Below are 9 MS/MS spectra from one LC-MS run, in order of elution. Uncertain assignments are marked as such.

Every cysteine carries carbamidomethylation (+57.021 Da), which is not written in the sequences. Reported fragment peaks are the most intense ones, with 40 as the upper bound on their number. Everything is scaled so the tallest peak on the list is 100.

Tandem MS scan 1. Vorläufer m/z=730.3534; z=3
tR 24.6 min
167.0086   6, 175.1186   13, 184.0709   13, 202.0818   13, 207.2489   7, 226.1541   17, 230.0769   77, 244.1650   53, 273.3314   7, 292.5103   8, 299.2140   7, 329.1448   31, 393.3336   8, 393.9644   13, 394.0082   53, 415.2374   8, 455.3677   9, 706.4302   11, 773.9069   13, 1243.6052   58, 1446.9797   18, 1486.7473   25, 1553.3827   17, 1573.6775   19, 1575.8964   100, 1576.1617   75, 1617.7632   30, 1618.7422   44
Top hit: NDVGTSEPSSSTRPIECKPK [0.60]
Annotated peaks: 202.0818 -> a2 | 226.1541 -> y2-H2O | 230.0769 -> b2 | 244.1650 -> y2 | 329.1448 -> b3 | 1486.7473 -> y13

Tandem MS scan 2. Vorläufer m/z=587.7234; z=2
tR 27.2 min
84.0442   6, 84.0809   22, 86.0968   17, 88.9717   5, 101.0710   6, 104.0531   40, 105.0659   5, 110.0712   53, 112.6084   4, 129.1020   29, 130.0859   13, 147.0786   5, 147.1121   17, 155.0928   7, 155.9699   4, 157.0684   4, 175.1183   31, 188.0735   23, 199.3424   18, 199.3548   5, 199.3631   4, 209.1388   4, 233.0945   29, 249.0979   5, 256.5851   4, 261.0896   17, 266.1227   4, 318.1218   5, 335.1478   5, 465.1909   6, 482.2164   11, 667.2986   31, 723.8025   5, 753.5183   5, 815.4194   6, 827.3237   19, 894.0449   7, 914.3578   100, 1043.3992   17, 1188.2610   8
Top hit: MESCGQFCR [0.99]
Annotated peaks: 84.0442 -> Imm-E-H2O | 101.0710 -> Imm-Q | 104.0531 -> Imm-M | 175.1183 -> y1 | 233.0945 -> a2 | 261.0896 -> b2 | 318.1218 -> y2-NH3 | 335.1478 -> y2 | 465.1909 -> y3-NH3 | 482.2164 -> y3 | 667.2986 -> y5 | 827.3237 -> y6 | 914.3578 -> y7 | 1043.3992 -> y8

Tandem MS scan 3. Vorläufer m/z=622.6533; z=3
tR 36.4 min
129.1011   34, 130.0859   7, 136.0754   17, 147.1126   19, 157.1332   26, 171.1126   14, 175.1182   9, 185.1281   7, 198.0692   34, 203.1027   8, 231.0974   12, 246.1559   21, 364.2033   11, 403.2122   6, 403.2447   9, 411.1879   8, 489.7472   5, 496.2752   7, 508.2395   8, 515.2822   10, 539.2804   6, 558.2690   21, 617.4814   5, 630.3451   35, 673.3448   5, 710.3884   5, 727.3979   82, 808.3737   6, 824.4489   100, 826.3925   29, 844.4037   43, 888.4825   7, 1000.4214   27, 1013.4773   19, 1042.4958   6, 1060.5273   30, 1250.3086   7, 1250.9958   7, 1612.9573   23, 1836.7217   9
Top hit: EAEKGTLDPTPPPTDGIK [0.90]
Annotated peaks: 129.1011 -> y1-H2O | 130.0859 -> y1-NH3 | 147.1126 -> y1 | 171.1126 -> int(GI) | 364.2033 -> y7 2+ | 411.1879 -> int(DPTP) | 508.2395 -> int(PPPTD) | 515.2822 -> y5-H2O | 630.3451 -> y6 | 727.3979 -> y7 | 824.4489 -> y8 | 826.3925 -> b8-H2O | 844.4037 -> b8 | 1042.4958 -> b10

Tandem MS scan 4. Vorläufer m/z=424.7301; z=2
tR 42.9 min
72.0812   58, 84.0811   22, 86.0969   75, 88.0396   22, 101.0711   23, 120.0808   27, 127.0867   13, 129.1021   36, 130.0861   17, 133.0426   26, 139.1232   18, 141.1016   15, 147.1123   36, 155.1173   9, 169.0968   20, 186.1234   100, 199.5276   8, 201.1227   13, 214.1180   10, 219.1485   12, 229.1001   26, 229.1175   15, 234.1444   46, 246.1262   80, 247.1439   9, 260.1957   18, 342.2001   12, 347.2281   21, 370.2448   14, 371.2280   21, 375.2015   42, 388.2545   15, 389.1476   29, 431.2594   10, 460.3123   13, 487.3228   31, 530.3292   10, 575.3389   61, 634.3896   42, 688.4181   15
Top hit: CLDILSK [0.99]
Annotated peaks: 84.0811 -> Imm-K-NH3 | 86.0969 -> Imm-L/I | 88.0396 -> Imm-D | 129.1021 -> y1-H2O | 130.0861 -> y1-NH3 | 133.0426 -> a1 | 147.1123 -> y1 | 234.1444 -> y2 | 246.1262 -> a2 | 342.2001 -> int(LDI) | 347.2281 -> y3 | 389.1476 -> b3 | 460.3123 -> y4 | 575.3389 -> y5 | 688.4181 -> y6

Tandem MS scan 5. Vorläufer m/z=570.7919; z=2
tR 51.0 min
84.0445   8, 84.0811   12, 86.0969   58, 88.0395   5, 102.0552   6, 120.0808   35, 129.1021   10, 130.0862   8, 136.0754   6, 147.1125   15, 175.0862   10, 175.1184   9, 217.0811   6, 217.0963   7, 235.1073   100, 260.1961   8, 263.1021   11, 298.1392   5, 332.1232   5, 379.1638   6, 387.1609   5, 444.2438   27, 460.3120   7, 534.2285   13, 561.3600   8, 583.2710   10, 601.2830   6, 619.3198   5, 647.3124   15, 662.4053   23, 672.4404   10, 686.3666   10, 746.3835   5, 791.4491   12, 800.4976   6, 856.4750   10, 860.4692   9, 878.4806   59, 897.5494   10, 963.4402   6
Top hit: DFSETTSLIK [0.99]
Annotated peaks: 84.0445 -> Imm-E-H2O | 84.0811 -> Imm-K-NH3 | 86.0969 -> Imm-L/I | 88.0395 -> a1 | 102.0552 -> Imm-E | 120.0808 -> Imm-F | 129.1021 -> y1-H2O | 130.0862 -> y1-NH3 | 147.1125 -> y1 | 217.0811 -> int(SE) | 235.1073 -> a2 | 260.1961 -> y2 | 263.1021 -> b2 | 332.1232 -> b3-H2O | 460.3120 -> y4 | 561.3600 -> y5 | 662.4053 -> y6 | 791.4491 -> y7 | 860.4692 -> y8-H2O | 878.4806 -> y8
Probably co-isolated: RDDFLVEGETLEER, charge 3, m/z 569.94; its peaks: 175.1184 -> y1 | 387.1609 -> b3 | 534.2285 -> b4 | 647.3124 -> b5 | 746.3835 -> b6

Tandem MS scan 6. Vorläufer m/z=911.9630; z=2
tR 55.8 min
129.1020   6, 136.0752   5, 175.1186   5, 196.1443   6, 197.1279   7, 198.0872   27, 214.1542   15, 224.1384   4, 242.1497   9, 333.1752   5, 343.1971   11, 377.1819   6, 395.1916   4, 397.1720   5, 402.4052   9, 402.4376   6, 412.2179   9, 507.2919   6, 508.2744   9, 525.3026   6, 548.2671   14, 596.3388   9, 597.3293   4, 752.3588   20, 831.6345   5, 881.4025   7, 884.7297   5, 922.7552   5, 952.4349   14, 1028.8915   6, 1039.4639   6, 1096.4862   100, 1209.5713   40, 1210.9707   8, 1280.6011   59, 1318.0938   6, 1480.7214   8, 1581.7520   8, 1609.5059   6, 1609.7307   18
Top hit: QLTSIAIGSAEGFSQADK [0.99]
Annotated peaks: 129.1020 -> y1-H2O | 214.1542 -> a2 | 224.1384 -> b2-H2O | 242.1497 -> b2 | 333.1752 -> y3 | 343.1971 -> b3 | 412.2179 -> b4-H2O | 525.3026 -> b5-H2O | 548.2671 -> y5 | 596.3388 -> b6-H2O | 597.3293 -> b6-NH3 | 752.3588 -> y7 | 881.4025 -> y8 | 952.4349 -> y9 | 1039.4639 -> y10 | 1096.4862 -> y11 | 1209.5713 -> y12 | 1280.6011 -> y13 | 1480.7214 -> y15 | 1581.7520 -> y16

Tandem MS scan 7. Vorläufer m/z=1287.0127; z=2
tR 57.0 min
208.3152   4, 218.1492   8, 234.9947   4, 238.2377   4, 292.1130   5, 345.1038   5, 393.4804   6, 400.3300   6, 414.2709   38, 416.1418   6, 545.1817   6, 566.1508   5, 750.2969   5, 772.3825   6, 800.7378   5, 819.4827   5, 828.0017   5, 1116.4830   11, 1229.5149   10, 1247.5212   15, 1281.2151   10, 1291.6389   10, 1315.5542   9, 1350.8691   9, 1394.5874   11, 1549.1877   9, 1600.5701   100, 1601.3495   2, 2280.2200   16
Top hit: DDNAEFQCQAFMNDDDNEPVAK [0.90]
Annotated peaks: 218.1492 -> y2 | 345.1038 -> b3 | 414.2709 -> y4 | 416.1418 -> b4 | 545.1817 -> b5 | 772.3825 -> y7 | 1116.4830 -> y10 | 1247.5212 -> y11 | 1394.5874 -> y12

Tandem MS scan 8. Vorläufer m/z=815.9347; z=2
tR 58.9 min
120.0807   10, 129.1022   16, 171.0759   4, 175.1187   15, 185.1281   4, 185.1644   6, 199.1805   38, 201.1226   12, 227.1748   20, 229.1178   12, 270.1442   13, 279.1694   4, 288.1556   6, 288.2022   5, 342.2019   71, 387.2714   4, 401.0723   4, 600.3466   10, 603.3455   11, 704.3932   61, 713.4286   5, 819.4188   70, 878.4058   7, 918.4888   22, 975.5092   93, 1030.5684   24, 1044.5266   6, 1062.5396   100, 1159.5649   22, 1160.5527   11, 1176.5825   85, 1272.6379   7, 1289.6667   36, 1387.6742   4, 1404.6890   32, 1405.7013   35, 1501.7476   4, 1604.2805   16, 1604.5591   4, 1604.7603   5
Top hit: ILDLNSGVDTSEVIR [0.99]
Annotated peaks: 175.1187 -> y1 | 199.1805 -> a2 | 201.1226 -> int(LD-CO) | 227.1748 -> b2 | 229.1178 -> int(LD) | 288.2022 -> y2 | 342.2019 -> b3 | 387.2714 -> y3 | 603.3455 -> y5 | 704.3932 -> y6 | 819.4188 -> y7 | 918.4888 -> y8 | 975.5092 -> y9 | 1044.5266 -> y10-H2O | 1062.5396 -> y10 | 1159.5649 -> y11-NH3 | 1176.5825 -> y11 | 1272.6379 -> y12-NH3 | 1289.6667 -> y12 | 1387.6742 -> y13-NH3 | 1404.6890 -> y13 | 1405.7013 -> y13 M+1

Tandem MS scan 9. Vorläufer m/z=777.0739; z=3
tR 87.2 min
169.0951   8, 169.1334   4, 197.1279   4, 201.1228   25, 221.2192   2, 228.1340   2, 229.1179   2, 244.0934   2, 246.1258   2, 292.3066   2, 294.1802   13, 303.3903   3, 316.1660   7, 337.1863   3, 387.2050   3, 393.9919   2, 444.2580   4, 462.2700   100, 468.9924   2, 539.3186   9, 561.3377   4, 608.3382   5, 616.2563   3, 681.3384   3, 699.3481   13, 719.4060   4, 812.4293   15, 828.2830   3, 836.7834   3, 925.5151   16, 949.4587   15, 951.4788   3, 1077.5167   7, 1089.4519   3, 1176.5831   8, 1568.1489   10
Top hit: DIPVGTALCIIVQDDSAVPAFK [0.90]
Annotated peaks: 169.0951 -> int(PA) | 169.1334 -> int(PV-CO) | 197.1279 -> int(PV) | 201.1228 -> a2 | 228.1340 -> int(VQ) | 229.1179 -> b2 | 244.0934 -> int(QD) | 294.1802 -> y2 | 316.1660 -> int(PAF) | 387.2050 -> int(LCI) | 444.2580 -> y4-H2O | 462.2700 -> y4 | 539.3186 -> int(PVGTAL) | 561.3377 -> y5 | 719.4060 -> y7 | 949.4587 -> y9 | 1077.5167 -> y10 | 1176.5831 -> y11

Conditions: Sample from Schistosoma mansoni. Experimental condition: material: esophageal fragment of adult worm; time: adult, 45 days after mouse infection. The protein sample was treated with trypsin for digestion. The instrument used was Q Exactive HF.